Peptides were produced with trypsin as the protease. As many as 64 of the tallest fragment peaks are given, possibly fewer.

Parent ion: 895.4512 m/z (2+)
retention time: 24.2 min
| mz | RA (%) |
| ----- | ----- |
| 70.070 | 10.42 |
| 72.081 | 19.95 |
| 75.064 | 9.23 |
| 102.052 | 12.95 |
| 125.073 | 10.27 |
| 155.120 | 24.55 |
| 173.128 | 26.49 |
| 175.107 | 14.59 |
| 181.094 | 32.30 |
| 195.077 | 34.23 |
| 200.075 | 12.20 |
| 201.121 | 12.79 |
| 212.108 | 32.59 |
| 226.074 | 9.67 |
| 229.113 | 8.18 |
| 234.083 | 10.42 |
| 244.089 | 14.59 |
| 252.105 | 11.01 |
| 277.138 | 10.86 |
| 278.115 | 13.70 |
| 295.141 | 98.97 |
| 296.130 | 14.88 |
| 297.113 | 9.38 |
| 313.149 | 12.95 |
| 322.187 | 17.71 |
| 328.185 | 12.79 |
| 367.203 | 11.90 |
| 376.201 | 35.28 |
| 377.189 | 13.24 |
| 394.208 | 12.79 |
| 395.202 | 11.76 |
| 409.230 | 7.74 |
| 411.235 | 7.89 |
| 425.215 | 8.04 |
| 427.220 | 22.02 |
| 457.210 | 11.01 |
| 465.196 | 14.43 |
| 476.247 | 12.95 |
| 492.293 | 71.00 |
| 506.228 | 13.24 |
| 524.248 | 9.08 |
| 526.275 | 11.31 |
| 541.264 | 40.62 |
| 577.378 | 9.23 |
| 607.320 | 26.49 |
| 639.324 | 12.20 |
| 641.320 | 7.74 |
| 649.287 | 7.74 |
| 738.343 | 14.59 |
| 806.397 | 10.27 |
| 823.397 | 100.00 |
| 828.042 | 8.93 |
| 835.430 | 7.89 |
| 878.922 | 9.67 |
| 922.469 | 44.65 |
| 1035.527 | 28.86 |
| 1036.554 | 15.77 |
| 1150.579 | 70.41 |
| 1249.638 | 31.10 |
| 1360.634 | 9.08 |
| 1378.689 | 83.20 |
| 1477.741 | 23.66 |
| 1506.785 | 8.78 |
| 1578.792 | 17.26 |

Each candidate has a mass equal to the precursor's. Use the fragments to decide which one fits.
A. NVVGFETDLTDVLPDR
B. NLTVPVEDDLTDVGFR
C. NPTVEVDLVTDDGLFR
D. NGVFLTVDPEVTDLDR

Selected: C, NPTVEVDLVTDDGLFR. Matched fragment ions of the b and y series: 1 for A, 2 for B, 14 for C and 0 for D.

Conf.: very strong
Interpreted peaks:
72.081 V immonium
102.052 E immonium
173.128 int. TV-CO
195.077 b2-NH3
201.121 int. TV
212.108 b2
295.141 b3-H2O
296.130 b3-NH3
313.149 b3
322.187 y2
328.185 int. VEV
394.208 b4-H2O
395.202 b4-NH3
427.220 int. PTVE
492.293 y4
524.248 b5-NH3
541.264 b5
607.320 y5
641.320 int. PTVEVD
738.343 b7-NH3
823.397 y7
922.469 y8
1035.527 y9
1150.579 y10
1249.638 y11
1378.689 y12
1477.741 y13
1578.792 y14